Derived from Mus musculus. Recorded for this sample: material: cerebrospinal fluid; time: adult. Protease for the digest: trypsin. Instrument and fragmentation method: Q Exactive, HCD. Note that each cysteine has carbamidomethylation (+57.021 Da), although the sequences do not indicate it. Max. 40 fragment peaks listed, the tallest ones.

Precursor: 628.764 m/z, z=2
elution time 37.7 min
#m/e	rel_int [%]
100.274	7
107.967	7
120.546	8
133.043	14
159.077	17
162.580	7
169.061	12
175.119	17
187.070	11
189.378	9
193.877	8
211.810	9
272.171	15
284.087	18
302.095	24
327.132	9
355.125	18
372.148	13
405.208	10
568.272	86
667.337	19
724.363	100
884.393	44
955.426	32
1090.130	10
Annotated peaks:
133.043 → C(cam) immonium
159.077 → a2
169.061 → b2-H2O
175.119 → y1
187.070 → b2
284.087 → b3-H2O
302.095 → b3
355.125 → b4-H2O
405.208 → y3
568.272 → y4
667.337 → y5
724.363 → y6
884.393 → y7
955.426 → y8
Proposed sequence: EGDACGVYTER (0.99)
Theoretical neutral mass: 1255.5139 Da; Explained intensity: 80%; Cleavages seen: 8 of 10; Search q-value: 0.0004; Source protein: Insulin-like growth factor-binding protein 3 (Igfbp3, P47878); Residues: 79-89; Organism: Mus musculus; Observed mass: 1255.513 Da